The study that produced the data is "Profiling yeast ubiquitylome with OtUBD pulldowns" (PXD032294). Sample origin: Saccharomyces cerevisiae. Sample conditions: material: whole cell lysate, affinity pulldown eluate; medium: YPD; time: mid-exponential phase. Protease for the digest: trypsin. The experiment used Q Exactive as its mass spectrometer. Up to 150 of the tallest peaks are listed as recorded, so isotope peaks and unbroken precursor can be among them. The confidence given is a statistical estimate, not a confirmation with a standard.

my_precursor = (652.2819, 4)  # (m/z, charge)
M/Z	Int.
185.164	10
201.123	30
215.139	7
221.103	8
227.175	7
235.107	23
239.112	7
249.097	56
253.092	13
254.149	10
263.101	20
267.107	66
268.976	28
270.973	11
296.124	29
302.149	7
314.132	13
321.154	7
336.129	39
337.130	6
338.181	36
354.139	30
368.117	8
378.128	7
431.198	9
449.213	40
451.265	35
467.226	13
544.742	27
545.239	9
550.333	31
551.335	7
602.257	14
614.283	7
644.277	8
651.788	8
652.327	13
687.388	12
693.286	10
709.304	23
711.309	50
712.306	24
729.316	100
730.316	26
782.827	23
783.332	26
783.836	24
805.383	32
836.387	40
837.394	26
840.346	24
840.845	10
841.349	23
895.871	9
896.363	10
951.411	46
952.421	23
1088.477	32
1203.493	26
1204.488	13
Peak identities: 338.181 is y2, 451.265 is y3, 550.333 is y4, 687.388 is y5, 836.387 is y6, 951.411 is y7, 1088.477 is y8, 544.742 is y8++, 1203.493 is y9, 602.257 is y9++, 709.304 is y11++, 782.827 is y12++, 840.346 is y13++, 267.107 is b2, 354.139 is b3, 467.226 is b4, 614.283 is b5, 729.316 is b6, 321.154 is y2-NH3, 249.097 is b2-H2O, 336.129 is b3-H2O, 449.213 is b4-H2O, 711.309 is b6-H2O, 239.112 is a2, 201.123 is int(SL), 235.107 is int(FD-CO), 253.092 is int(DH), 263.101 is int(FD), 296.124 is int(DPT-H2O), 314.132 is int(DPT), 368.117 is int(DHD), 378.128 is int(DFD), 337.130 is b3-H2O iso1, 545.239 is y8++ iso1, 551.335 is y4 iso1, 712.306 is b6-H2O iso1, 730.316 is b6 iso1, 783.332 is y12++ iso1, 783.836 is y12++ iso2, 837.394 is y6 iso1, 840.845 is y13++ iso1, 952.421 is y7 iso1, 1204.488 is y9 iso1
Assignment: EHSLFDPTDFDVDHDC[+45.9877]HVIYR
Match confidence: very high, 99%
Other contenders: -
Modifications: methylthio (MMTS) blocking on C16 | Theoretical neutral mass: 2605.1002 Da | Error: -0.7 ppm | Bond coverage: 16 of 20 | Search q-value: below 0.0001 | Measured neutral mass: 2605.098 Da | Residues the ladder does not order: E1-H2, P7-T8, D11-V12, Y20-R21